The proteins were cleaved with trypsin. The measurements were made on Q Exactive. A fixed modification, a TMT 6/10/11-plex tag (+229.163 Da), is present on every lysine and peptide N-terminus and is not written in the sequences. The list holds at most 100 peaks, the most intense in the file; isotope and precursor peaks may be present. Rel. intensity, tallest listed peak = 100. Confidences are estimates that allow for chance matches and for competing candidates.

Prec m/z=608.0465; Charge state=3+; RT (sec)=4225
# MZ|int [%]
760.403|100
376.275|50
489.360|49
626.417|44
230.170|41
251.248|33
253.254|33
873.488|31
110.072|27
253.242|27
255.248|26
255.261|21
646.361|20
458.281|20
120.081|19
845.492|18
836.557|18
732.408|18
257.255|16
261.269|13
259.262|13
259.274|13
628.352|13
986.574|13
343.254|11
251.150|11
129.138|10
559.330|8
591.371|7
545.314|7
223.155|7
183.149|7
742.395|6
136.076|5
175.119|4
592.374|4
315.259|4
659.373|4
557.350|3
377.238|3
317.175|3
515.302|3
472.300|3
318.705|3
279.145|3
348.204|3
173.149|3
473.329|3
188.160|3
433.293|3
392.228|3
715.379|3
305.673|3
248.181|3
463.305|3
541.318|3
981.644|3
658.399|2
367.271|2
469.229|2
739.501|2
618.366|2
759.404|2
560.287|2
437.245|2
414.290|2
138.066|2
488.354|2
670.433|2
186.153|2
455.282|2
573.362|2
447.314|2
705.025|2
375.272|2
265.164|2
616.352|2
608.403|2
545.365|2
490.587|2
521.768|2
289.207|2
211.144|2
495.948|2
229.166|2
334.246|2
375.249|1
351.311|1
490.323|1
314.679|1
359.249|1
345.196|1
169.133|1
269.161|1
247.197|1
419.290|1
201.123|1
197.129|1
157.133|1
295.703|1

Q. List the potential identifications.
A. IDTSNLLPIHLK (99%)

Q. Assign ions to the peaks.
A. 760.403 (b5), 376.275 (y1), 489.360 (y2), 626.417 (y3), 230.170 (whole tag), 873.488 (b6), 110.072 (Imm-H), 646.361 (b4), 458.281 (b2), 845.492 (a6), 836.557 (y5), 732.408 (a5), 628.352 (b4-H2O), 986.574 (b7), 343.254 (b1), 251.150 (internal-IH), 129.138 (tag reporter), 559.330 (b3), 223.155 (internal-IH-CO), 183.149 (internal-LP-CO), 742.395 (b5-H2O), 315.259 (a1), 348.204 (internal-PIH), 541.318 (b3-H2O), 739.501 (y4), 618.366 (a4), 211.144 (internal-LP), 359.249 (y1-NH3)

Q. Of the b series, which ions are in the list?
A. b1, b2, b3, b4, b5, b6 and b7.

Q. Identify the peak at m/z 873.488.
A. The peak at m/z 873.488 comes from b6, that is, the first 6 residues (IDTSNL), charge 1+.

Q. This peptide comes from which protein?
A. Carbohydrate-binding-like fold protein (KIW84_030888, A0A9D4XPR4, Pisum sativum), residues 650 to 661; the same sequence is also encoded elsewhere (other genes: 2).

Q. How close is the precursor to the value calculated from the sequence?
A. The m/z should be 608.0449 in theory, so the error is +2.6 ppm.